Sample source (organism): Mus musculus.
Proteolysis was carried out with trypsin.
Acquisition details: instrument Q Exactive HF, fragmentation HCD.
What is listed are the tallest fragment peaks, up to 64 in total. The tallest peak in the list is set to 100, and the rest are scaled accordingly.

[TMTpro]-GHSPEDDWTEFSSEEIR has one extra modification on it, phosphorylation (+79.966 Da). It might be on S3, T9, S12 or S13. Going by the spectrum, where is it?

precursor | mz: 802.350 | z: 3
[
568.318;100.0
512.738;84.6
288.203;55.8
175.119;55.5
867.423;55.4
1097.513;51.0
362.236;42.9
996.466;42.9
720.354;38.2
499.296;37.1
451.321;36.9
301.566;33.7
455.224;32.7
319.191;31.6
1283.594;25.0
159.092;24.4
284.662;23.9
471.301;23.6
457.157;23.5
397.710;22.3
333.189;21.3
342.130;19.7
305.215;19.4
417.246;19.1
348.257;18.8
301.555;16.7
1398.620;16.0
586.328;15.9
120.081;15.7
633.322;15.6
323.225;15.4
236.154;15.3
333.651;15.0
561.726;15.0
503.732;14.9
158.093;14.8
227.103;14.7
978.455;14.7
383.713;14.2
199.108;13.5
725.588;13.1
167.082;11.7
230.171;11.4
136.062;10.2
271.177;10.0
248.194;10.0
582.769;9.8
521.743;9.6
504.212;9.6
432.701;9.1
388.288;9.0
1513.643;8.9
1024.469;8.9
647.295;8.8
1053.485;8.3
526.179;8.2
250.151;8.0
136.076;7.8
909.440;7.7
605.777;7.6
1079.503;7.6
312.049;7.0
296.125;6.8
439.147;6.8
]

The site turns out to be S3: [TMTpro]-GHS[Phospho]PEDDWTEFSSEEIR. Localization to S3 is in line with y9 at 1097.513, y10 at 1283.594 and y11 at 1398.620; localization to T9 is not. Evidence: y7 at 867.423, y8 at 996.466 and y9 at 1097.513. Fits S3. Does not fit S12. The signal assigned to y7 at 867.423, y8 at 996.466 and y9 at 1097.513 is compatible with S3 and not with S13.

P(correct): 0.99
What each peak is: 120.081 = imm. F | 158.093 = y1-NH3 | 159.092 = imm. W | 175.119 = y1 | 199.108 = int(PE-CO) | 227.103 = int(PE) | 250.151 = b2++ | 271.177 = y2-NH3 | 284.662 = b3-H3PO4++ | 288.203 = y2 | 305.215 = whole tag | 333.189 = b4-H3PO4++ | 333.651 = b3++ | 342.130 = int(PED) | 362.236 = b1 | 397.710 = b5-H3PO4++ | 417.246 = y3 | 455.224 = b6-H3PO4++ | 457.157 = int(PEDD) | 471.301 = a2 | 499.296 = b2 | 504.212 = b6++ | 512.738 = b7-H3PO4++ | 561.726 = b7++ | 568.318 = b3-H3PO4 | 605.777 = b8-H3PO4++ | 633.322 = y5 | 720.354 = y6 | 867.423 = y7 | 909.440 = b6-H3PO4 | 978.455 = y8-H2O | 996.466 = y8 | 1024.469 = b7-H3PO4 | 1079.503 = y9-H2O | 1097.513 = y9 | 1283.594 = y10 | 1398.620 = y11 | 1513.643 = y12